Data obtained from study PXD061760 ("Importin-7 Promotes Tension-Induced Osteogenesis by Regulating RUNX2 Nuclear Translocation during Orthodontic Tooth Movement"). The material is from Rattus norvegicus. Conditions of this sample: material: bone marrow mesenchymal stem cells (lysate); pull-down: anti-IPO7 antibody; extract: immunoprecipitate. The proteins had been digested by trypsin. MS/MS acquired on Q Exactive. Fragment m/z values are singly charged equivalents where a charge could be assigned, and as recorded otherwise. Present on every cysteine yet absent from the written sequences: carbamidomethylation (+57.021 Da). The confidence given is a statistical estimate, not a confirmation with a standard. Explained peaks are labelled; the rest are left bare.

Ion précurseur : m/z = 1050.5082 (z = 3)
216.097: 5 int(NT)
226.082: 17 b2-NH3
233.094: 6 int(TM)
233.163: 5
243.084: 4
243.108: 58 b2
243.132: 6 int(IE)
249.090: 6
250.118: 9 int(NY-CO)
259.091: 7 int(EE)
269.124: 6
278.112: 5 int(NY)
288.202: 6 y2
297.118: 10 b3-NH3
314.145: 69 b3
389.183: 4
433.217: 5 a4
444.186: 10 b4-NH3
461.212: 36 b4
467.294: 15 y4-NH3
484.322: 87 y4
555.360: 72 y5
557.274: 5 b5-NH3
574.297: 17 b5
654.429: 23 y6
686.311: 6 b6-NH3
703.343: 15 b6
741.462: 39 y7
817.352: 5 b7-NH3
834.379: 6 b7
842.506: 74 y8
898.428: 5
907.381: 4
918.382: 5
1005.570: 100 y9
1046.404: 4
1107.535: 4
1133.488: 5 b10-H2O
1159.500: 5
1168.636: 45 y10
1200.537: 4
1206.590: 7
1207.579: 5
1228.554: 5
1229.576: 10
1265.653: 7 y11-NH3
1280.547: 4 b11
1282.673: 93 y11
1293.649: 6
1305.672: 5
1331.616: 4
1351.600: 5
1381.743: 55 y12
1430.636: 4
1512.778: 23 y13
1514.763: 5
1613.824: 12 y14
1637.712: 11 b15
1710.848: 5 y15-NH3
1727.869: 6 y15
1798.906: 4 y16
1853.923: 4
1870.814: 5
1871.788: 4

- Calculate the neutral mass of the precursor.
  3148.503 Da, found by subtracting 1.00728 from the m/z and multiplying the difference by 3.

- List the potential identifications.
  NQAFIEMSTEEAANTMVNYYTSVAPVLR
ID confidence: high

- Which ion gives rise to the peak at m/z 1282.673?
  The peak at m/z 1282.673 is assigned to y11, which represents the last 11 residues (NYYTSVAPVLR), charge 1+.

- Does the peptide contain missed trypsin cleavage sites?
  Count: 0.

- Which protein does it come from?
  Polypyrimidine tract-binding protein 1 (Ptbp1, Q00438), residues 94 to 121.

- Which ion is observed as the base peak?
  m/z 1005.570 is identified as y9, representing the last 9 residues (YTSVAPVLR), charge 1+.